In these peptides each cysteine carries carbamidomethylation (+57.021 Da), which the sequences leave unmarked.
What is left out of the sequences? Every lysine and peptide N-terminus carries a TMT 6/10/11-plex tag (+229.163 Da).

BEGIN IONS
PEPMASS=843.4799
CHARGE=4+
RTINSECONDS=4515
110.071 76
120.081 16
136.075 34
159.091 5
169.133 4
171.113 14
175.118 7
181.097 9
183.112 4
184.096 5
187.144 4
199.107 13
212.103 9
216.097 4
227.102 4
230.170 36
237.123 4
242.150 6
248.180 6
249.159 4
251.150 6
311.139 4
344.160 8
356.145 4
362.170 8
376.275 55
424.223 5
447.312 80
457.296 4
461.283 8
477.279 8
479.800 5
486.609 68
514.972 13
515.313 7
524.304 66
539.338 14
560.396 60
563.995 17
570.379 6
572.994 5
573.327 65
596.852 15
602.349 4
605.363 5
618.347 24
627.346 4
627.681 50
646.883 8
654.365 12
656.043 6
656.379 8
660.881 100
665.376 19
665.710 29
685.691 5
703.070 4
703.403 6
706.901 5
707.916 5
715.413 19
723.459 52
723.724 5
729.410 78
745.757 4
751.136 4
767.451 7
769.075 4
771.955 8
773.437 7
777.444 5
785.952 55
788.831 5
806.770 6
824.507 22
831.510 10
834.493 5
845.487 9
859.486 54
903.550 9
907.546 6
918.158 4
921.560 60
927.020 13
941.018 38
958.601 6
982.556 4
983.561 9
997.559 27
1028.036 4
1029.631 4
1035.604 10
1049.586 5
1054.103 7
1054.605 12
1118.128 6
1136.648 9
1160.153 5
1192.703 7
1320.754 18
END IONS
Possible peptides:
- EKLEAYQHLFYLLQTNPTYLAK | 0.99
Modifications: only the fixed ones
Chemical formula: C151[13C]12H251N32[15N]3O41
Precursor mass error: -1.2 ppm
Matched intensity: 80%
Backbone bonds with an ion: 18 of 21
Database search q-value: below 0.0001
Protein match: Ras GTPase-activating-like protein IQGAP1 (Iqgap1, Q9JKF1)
Position in protein: 967-988
Observed mass: 3369.890 Da
Fragment assignments:
- Imm-H, 110.071
- Imm-F, 120.081
- Imm-Y, 136.075
- internal-PT-CO, 171.113
- internal-PT-H2O, 181.097
- internal-PT, 199.107
- internal-NP, 212.103
- internal-TN, 216.097
- cleaved tag, 230.170
- internal-LQ, 242.150
- internal-HL, 251.150
- internal-FY, 311.139
- internal-PTY-H2O, 344.160
- internal-PTY, 362.170
- y(1), 376.275
- internal-LFY, 424.223
- y(2), 447.312
- y(6)(2+), 461.283
- b(4)(2+), 479.800
- b(8)(3+), 486.609
- b(9)(3+), 524.304
- y(3), 560.396
- b(10)(3+), 573.327
- b(6)(2+), 596.852
- b(11)(3+), 627.681
- b(7)(2+), 660.881
- b(12)(3+), 665.376
- b(12)(3+) M+1, 665.710
- b(13)(3+), 703.070
- b(13)(3+) M+1, 703.403
- y(4), 723.459
- b(8)(2+), 729.410
- b(14)(3+), 745.757
- b(9)-NH3(2+), 777.444
- b(9)(2+), 785.952
- y(5), 824.507
- b(10)(2+), 859.486
- y(6)-H2O, 903.550
- y(6), 921.560
- b(11)(2+), 941.018
- b(4), 958.601
- b(12)(2+), 997.559
- b(5), 1029.631
- y(7), 1035.604
- b(13)(2+), 1054.103
- b(13)(2+) M+1, 1054.605
- b(14)(2+), 1118.128
- y(8), 1136.648
- b(6), 1192.703
- b(7), 1320.754

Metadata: The sample derives from Mus musculus. The proteins underwent trypsin digestion. These are HCD spectra acquired on Orbitrap Exploris 240.